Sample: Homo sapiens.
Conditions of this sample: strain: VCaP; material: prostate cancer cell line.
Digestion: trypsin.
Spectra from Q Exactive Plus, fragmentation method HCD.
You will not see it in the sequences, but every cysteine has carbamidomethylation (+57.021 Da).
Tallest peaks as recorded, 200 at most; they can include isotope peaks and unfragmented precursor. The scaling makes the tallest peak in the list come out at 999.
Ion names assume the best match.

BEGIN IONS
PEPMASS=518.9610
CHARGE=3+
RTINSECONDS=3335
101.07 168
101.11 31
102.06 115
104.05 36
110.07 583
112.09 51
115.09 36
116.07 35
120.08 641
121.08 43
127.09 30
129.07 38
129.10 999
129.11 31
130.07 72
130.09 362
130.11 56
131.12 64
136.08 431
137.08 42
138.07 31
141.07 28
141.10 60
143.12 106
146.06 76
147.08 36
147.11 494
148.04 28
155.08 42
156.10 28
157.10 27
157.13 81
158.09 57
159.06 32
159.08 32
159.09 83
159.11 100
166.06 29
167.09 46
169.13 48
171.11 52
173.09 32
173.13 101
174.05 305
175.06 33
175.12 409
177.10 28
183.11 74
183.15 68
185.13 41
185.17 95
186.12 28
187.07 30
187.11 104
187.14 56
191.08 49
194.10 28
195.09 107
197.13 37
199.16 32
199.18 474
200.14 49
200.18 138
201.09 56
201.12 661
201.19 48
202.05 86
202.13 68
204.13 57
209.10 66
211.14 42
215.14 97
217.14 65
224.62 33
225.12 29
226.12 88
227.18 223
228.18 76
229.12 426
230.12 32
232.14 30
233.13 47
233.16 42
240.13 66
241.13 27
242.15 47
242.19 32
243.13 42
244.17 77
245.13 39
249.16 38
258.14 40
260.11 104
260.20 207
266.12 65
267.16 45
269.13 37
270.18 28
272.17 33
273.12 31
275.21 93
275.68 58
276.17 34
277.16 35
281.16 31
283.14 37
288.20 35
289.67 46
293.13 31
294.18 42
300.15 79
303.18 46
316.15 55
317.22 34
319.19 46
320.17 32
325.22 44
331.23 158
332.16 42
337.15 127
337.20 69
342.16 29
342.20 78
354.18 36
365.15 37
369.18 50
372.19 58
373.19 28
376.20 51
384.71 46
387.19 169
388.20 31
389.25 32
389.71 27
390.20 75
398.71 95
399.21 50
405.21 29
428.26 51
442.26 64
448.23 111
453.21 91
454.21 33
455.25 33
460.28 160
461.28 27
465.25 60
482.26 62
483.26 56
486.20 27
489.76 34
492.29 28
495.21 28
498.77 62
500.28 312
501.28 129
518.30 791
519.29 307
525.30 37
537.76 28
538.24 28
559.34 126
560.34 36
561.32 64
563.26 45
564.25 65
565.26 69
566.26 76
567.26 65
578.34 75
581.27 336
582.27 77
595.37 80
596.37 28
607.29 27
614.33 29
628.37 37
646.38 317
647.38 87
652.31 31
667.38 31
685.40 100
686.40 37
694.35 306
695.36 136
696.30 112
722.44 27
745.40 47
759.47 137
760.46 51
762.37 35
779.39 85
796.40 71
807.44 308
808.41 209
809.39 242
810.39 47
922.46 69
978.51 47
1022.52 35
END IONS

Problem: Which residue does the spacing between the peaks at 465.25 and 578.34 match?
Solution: The gap is 113.09, which matches leucine or isoleucine (L/I), residue mass 113.08.

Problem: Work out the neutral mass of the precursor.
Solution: 1553.861 Da, obtained as 3 × (m/z − 1.00728).

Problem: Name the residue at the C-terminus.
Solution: Lysine [K].

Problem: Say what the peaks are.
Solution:
m/z 147.11: y1 +K
m/z 260.20: y2 +L
m/z 331.23: y3 +A
m/z 460.28: y4 +E
m/z 559.34: y5 +V
m/z 646.38: y6 +S
m/z 759.47: y7 +L
m/z 200.14: b2 +KA
m/z 337.20: b3 +H
m/z 465.25: b4 +Q
m/z 233.13: b4++
m/z 578.34: b5 +L
m/z 289.67: b5++
m/z 796.40: b6 +W(diox)
m/z 398.71: b6++
m/z 455.25: b7++ +L
m/z 498.77: b8++ +S
m/z 129.10: y1-H2O
m/z 130.09: y1-NH3
m/z 242.19: y2-H2O
m/z 442.26: y4-H2O
m/z 628.37: y6-H2O
m/z 183.11: b2-NH3
m/z 319.19: b3-H2O
m/z 320.17: b3-NH3
m/z 448.23: b4-NH3
m/z 224.62: b4-NH3++
m/z 561.32: b5-NH3
m/z 281.16: b5-NH3++
m/z 779.39: b6-NH3
m/z 389.71: b6-H2O++
m/z 390.20: b6-NH3++
m/z 978.51: b8-H2O
m/z 489.76: b8-H2O++
m/z 101.11: a1
m/z 300.15: int VEA
m/z 316.15: int SVE
m/z 101.07: imm Q
m/z 102.06: imm E
m/z 110.07: imm H
m/z 159.09: imm W
m/z 399.21: b6++ 13C
m/z 461.28: y4 13C
m/z 560.34: y5 13C
m/z 647.38: y6 13C

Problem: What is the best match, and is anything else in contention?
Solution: KAHQLW(diox)LSVEALK
Estimated probability: 0.90

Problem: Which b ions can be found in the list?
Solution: b2, b3, b4, b5, b6, b7 and b8.

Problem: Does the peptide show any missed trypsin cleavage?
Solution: Cleavage did not occur after K1; the total is 1.

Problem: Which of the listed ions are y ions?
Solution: y1, y2, y3, y4, y5, y6 and y7.